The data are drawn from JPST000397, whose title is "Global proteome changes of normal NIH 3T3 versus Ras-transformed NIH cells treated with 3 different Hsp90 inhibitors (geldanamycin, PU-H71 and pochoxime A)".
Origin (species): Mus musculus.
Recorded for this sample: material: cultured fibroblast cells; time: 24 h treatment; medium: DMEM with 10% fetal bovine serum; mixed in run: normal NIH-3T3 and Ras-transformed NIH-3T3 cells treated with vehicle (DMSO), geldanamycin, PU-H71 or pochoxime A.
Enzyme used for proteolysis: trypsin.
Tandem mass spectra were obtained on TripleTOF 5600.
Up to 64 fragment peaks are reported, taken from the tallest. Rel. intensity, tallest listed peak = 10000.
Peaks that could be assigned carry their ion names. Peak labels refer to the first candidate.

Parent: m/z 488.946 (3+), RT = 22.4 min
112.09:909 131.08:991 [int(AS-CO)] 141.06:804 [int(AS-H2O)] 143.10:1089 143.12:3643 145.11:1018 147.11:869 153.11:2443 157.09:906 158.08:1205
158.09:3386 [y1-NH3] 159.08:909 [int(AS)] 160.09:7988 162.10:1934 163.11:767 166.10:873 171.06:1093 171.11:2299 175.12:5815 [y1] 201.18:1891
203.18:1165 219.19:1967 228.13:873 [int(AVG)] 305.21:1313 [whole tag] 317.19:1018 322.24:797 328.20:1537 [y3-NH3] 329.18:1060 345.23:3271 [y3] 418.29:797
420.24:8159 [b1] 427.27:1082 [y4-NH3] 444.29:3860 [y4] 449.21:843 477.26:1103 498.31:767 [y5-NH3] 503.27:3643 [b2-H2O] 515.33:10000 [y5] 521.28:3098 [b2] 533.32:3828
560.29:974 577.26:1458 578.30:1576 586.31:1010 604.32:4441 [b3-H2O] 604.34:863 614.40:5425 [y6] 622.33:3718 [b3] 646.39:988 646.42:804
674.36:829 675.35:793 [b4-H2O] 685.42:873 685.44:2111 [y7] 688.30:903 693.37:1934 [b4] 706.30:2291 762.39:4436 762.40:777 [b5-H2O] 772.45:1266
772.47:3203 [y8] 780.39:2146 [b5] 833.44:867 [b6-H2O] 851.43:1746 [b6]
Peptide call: [+304.2054]-DTTASAVAVGLR
Probability correct: 0.99
Mods: an iTRAQ 8-plex tag on the N-terminus
Formula: C55[13C]7H109N18[15N]O21
Calculated mass: 1463.8251 Da
Matched intensity: 56%
Bonds covered: 10 of 11
Precursor neutral mass: 1463.816 Da